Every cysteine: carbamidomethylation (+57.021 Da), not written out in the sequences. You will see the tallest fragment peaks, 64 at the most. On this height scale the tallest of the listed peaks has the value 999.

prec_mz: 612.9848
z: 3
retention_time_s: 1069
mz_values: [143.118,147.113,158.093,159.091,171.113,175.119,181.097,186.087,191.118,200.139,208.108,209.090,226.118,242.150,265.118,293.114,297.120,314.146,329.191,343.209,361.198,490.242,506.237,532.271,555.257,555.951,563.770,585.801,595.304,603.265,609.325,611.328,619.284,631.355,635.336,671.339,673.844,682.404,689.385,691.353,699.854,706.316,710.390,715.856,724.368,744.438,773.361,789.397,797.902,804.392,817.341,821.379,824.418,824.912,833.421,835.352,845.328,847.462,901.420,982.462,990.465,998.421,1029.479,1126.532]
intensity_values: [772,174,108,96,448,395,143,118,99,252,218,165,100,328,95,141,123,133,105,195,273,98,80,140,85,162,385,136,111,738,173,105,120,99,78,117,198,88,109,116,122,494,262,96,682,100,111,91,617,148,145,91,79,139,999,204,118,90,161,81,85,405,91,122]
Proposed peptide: GLAFTEKERDTHYLR picked at isotope +1 (confidence 0.90)
PTMs: none; Molecular formula: C81H126N24O25; Share of listed intensity explained: 42%; Bond coverage: 7 of 14; Neutral mass: 1835.933 Da (M+1 peak)
Identified fragments: a2 143.118, y1-NH3 158.093, b2 171.113, y1 175.119, b3 242.150, y12^3+ 532.271, y13^3+ 555.951, y9^2+ 609.325, y10^2+ 673.844, y11-NH3^2+ 715.856, y11^2+ 724.368, y12^2+ 797.902, y6 804.392, y13-H2O^2+ 824.418, y13-NH3^2+ 824.912, y13^2+ 833.421

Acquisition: Source organism: Arabidopsis thaliana. Experimental condition: strain: Columbia-0; material: germinating seeds; genotype: wild type; extract: total protein, chloroform/methanol precipitation, tryptic digest. The proteins underwent trypsin digestion. The fragmentation method was HCD, and the measurements were made on Q Exactive HF.